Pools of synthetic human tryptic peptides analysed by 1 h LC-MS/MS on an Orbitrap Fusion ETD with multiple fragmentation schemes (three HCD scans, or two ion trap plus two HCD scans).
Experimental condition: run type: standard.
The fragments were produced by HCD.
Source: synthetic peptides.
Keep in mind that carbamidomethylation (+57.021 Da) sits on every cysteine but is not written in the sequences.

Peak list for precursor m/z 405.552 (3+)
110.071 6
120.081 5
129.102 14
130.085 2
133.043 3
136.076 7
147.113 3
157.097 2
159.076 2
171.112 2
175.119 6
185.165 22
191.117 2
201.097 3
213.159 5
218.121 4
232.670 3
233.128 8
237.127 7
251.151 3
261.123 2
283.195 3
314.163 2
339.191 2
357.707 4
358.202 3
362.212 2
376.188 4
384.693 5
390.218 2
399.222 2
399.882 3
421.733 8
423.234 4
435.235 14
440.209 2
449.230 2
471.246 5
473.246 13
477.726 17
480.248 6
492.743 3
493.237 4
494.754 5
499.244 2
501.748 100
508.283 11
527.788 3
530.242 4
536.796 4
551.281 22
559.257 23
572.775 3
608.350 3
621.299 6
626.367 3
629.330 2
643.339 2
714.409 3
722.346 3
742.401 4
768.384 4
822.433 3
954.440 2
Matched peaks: 501.748 [y10^2] | 551.281 [y11^2] | 185.165 [a2] | 129.102 [internal GV-CO] | 473.246 [y5] | 421.733 [y9^2] | 237.127 [y5^2] | 175.119 [y1] | 213.159 [b2] | 493.237 [y10-NH3^2] | 742.401 [b7] | 133.043 [imm. C(cam)] | 822.433 [b8-NH3] | 492.743 [y10-H2O^2] | 714.409 [a7] | 629.330 [y7] | 157.097 [internal GV] | 643.339 [b6]
Putative IDs:
* LVCGRGVPSGGR	99%
Elemental formula: C49H87N19O15S
Bond coverage: 7 of 11
Measured neutral mass: 1213.634 Da